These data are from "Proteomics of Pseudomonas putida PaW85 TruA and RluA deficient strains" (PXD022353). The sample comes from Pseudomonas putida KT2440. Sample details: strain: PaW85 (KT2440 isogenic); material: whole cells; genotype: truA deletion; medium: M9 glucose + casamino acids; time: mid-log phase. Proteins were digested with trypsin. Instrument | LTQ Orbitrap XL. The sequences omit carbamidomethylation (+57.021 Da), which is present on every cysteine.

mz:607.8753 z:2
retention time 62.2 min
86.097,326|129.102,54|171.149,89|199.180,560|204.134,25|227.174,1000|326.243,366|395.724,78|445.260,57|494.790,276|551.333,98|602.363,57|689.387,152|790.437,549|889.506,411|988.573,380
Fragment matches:
227.174: b2
199.180: a2
790.437: y9
889.506: y10
988.573: y11
326.243: b3
86.097: immonium L/I
494.790: y11++
689.387: y8
551.333: y12++
395.724: y9++
445.260: y10++
602.363: y7
129.102: y1-H2O
204.134: y2
Proposed peptide: ILVVTSGKGGVGK (prob. 50%); else IIVVTSGKGGVGK (prob. 50%)
Leucine and isoleucine cannot be told apart here.